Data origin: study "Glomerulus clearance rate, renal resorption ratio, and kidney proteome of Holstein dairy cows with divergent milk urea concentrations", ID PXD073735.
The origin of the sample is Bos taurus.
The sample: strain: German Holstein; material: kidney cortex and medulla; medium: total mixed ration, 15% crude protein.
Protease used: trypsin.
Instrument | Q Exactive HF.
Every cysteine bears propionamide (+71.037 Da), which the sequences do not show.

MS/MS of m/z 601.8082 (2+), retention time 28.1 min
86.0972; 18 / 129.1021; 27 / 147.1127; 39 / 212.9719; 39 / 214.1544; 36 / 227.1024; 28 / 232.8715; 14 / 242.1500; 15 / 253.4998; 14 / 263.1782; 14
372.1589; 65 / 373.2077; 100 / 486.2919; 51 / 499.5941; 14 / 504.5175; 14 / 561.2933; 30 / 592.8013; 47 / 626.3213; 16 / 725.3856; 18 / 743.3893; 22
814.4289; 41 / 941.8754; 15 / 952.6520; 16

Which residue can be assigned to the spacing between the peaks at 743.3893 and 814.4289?
With a residue mass of 71.0371, alanine (A) matches the gap of 71.0396.

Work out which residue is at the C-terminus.
Lysine (K)

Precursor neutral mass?
By the relation M = (m/z − 1.00728) × 2, M is 1201.602 Da.

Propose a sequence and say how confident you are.
QLM(ox)AQEPLEK
P(correct): 0.99

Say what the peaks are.
86.0972 [immonium L/I], 129.1021 [y_1-H2O+], 147.1127 [y_1+], 214.1544 [a_2+], 227.1024 [int. EP], 242.1500 [b_2+], 372.1589 [b_3-NH3+], 486.2919 [y_4+], 592.8013 [parent-H2O++], 725.3856 [y_6-H2O+], 743.3893 [y_6+], 814.4289 [y_7+]

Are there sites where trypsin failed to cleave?
No, none.

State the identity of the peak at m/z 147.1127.
m/z: 147.1127 | Ion: y_1+ | Description: the last residue (K), charge 1+

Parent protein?
Cytochrome c oxidase assembly protein COX19 (COX19, A8E4L1), residues 66 to 75; the same sequence is also encoded elsewhere (other genes: 1).